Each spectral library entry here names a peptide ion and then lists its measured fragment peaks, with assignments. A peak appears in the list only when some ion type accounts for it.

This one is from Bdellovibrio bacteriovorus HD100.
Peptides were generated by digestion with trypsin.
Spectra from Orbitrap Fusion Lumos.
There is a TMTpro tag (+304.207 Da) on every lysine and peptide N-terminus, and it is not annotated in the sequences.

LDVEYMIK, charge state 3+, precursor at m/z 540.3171
#1 {136.075, 4109} (immonium Y)
#2 {217.136, 463} (int(MI-CO))
#3 {245.131, 102} (int(MI))
#4 {267.115, 681} (int(YM-CO))
#5 {295.110, 260} (int(YM))
#6 {305.214, 304} (cleaved tag)
#7 {390.303, 238} (a1)
#8 {418.298, 859} (b1)
#9 {451.319, 7827} (y1)
#10 {533.324, 4402} (b2)
#11 {564.403, 5400} (y2)
#12 {604.398, 363} (a3)
#13 {632.392, 2959} (b3)
#14 {695.442, 1587} (y3)
#15 {733.440, 960} (a4)
#16 {761.435, 10000} (b4)
#17 {858.506, 424} (y4)
#18 {896.502, 764} (a5)
#19 {906.481, 115} (b5-H2O)
#20 {924.497, 3254} (b5)
#21 {1027.540, 140} (a6)
#22 {1055.537, 540} (b6)
Match probability: 99%

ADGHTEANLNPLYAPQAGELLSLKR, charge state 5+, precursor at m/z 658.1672
#1 {136.075, 1163} (immonium Y)
#2 {183.149, 496} (int(PL-CO))
#3 {211.144, 303} (int(PL))
#4 {226.119, 723} (int(PQ))
#5 {228.134, 236} (int(NL))
#6 {297.155, 354} (int(APQ))
#7 {325.188, 132} (int(LNP))
#8 {343.182, 255} (b4^2+)
#9 {354.176, 110} (int(PQAG))
#10 {374.206, 306} (int(PLY))
#11 {384.701, 238} (b5-H2O^2+)
#12 {393.707, 491} (b5^2+)
#13 {428.216, 411} (int(EANL))
#14 {449.222, 385} (b6-H2O^2+)
#15 {458.227, 1268} (b6^2+)
#16 {491.280, 402} (b2)
#17 {493.746, 2134} (b7^2+)
#18 {505.977, 1790} (y11^3+)
#19 {541.761, 546} (b8-H2O^2+)
#20 {550.767, 6880} (b8^2+)
#21 {598.305, 467} (b9-H2O^2+)
#22 {607.309, 5371} (b9^2+)
#23 {610.388, 1149} (y8^2+)
#24 {645.906, 2190} (y9^2+)
#25 {655.820, 1148} (b10-NH3^2+)
#26 {664.331, 10000} (b10^2+)
#27 {709.936, 1445} (y10^2+)
#28 {712.858, 1163} (b11^2+)
#29 {758.461, 7925} (y11^2+)
#30 {769.398, 499} (b12^2+)
#31 {793.981, 1974} (y12^2+)
#32 {807.535, 297} (y4)
#33 {875.511, 2324} (y13^2+)
#34 {915.449, 213} (b6)
#35 {920.624, 175} (y5)
#36 {932.057, 100} (y14^2+)
#37 {980.573, 158} (y15^2+)
#38 {986.491, 115} (b7)
#39 {1033.707, 178} (y6)
#40 {1213.611, 148} (b9)
#41 {1219.768, 397} (y8)
#42 {1290.807, 387} (y9)
#43 {1327.656, 172} (b10)
#44 {1418.861, 152} (y10)
Match probability: 99%